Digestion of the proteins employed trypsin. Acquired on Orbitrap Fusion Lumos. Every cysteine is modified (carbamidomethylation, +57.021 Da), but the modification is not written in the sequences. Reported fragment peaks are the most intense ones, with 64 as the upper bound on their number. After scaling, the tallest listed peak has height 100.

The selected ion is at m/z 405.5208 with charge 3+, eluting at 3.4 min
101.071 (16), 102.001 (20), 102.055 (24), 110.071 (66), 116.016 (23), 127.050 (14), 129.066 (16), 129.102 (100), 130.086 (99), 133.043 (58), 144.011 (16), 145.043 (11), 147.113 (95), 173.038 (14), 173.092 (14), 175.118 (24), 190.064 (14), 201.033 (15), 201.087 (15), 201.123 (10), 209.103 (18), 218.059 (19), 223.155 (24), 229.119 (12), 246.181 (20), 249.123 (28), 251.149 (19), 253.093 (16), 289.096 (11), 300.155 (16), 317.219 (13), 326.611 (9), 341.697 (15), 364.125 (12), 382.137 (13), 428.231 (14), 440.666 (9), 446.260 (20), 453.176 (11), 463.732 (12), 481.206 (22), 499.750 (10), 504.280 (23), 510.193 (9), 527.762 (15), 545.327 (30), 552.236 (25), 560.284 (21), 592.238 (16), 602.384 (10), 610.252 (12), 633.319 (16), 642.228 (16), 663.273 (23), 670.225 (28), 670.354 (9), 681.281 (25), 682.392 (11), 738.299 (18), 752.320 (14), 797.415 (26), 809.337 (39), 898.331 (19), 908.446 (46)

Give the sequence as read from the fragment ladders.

Precursor at m/z 405.5208 and 3+, hence neutral mass 1213.541 Da.

For the y series, read from the C-terminus and start from water plus a proton (19.018):
y1 147.113: +128.095 = K
y2 246.181: +99.068 = V
y3 317.219: +71.038 = A
y4 446.260: +129.041 = E
y5 545.327: +99.067 = V
y6 682.392: +137.065 = H
y7 797.415: +115.023 = D
From the final y ion to the full peptide (MH+): 417.13 = a gap, not read here

Beginning at a proton (1.007), read the b ions from the N-terminus:
b2 218.059: +217.052 = a gap consistent with C(+57.02) + G
b3 289.096: +71.037 = A
b ion 670.225: +381.129 = a gap, not read here
b ion 898.331: +228.106 = a gap consistent with D + L/I, or E + V, or M + P
From the end of the b ladder to the whole peptide (MH+, less water): 298.21 = a gap, not read here

Between the cleavages of b 289.096 and y 797.415, by the precursor mass: 129.04 = E

These steps get as far as {217.052}AEDHVEAVK, leaving the gaps open.

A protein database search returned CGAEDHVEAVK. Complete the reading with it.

217.052: C[Carbamidomethyl]G, 217.052 by calculation
Peptide mass: 1213.540 Da (calculated).

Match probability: 99%
Peaks accounted for: 101.071 is internal GA-CO | 102.055 is Imm-E | 110.071 is Imm-H | 129.066 is internal GA | 129.102 is y_1-H2O | 130.086 is y_1-NH3 | 133.043 is a_1 | 147.113 is y_1 | 173.092 is internal AE-CO | 190.064 is a_2 | 201.087 is internal AE | 201.123 is internal VE-CO | 218.059 is b_2 | 229.119 is internal VE | 246.181 is y_2 | 253.093 is internal DH | 289.096 is b_3 | 300.155 is internal VEA | 317.219 is y_3 | 326.611 is b_6-H2O²⁺ | 341.697 is y_6²⁺ | 364.125 is internal EDH-H2O | 382.137 is internal EDH | 440.666 is b_8-H2O²⁺ | 446.260 is y_4 | 453.176 is internal AEDH | 463.732 is y_8²⁺ | 481.206 is internal EDHV | 527.762 is y_10²⁺ | 545.327 is y_5 | 642.228 is a_6 | 670.225 is b_6 | 682.392 is y_6 | 797.415 is y_7 | 898.331 is b_8 | 908.446 is y_8-H2O